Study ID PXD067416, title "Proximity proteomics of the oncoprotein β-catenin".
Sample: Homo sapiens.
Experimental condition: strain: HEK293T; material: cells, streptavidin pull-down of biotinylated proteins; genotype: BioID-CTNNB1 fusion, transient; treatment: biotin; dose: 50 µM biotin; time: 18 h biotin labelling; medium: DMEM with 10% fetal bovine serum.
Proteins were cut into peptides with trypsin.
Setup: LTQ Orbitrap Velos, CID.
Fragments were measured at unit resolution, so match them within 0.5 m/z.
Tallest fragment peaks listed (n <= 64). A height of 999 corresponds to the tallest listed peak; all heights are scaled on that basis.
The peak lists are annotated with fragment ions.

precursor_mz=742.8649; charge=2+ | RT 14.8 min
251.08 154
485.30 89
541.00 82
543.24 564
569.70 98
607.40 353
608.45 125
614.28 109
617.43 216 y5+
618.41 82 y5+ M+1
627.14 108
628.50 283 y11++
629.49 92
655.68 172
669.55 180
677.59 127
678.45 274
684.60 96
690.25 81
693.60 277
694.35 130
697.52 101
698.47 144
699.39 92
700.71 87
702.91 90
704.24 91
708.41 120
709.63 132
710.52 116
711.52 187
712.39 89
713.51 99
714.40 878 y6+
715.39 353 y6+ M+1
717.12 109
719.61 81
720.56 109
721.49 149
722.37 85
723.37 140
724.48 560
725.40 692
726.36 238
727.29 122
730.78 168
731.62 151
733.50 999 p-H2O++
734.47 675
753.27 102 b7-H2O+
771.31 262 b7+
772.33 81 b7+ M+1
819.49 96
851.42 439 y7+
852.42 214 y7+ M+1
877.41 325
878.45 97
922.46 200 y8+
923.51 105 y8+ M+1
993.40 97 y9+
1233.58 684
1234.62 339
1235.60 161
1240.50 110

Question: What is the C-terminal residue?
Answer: R, that is, arginine.

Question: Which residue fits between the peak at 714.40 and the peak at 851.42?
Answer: Here the gap is 137.02, a match for histidine (H) with its residue mass of 137.06.

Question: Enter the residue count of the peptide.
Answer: The peptide has 13 residues.

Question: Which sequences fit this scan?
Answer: {"TQFDAAHPTNVQR": "secure, 98%"}

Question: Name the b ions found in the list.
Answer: b7.